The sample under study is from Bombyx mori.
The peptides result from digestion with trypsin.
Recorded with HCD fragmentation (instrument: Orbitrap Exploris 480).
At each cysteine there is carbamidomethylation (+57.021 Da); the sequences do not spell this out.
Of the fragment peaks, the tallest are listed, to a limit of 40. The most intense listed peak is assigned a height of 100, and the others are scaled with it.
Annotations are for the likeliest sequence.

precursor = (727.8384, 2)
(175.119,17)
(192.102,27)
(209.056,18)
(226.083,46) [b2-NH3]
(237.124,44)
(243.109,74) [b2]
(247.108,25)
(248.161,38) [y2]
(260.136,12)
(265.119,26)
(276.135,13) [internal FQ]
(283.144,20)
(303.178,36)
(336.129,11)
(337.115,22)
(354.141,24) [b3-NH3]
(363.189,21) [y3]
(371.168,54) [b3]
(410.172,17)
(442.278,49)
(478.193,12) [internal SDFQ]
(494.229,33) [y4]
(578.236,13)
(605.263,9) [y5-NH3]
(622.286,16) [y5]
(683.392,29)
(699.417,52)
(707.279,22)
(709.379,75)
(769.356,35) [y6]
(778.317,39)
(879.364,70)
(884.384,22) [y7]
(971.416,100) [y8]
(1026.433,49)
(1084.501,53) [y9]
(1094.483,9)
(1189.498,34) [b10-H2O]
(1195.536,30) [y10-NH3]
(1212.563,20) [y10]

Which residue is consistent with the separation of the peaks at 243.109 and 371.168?
Observed 128.059, residue mass 128.059, matched to glutamine (Q).

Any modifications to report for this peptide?
None to report.

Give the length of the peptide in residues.
Peptide length = 12 residues.

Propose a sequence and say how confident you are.
#1 NQQISDFQMDTK (confidence 90%)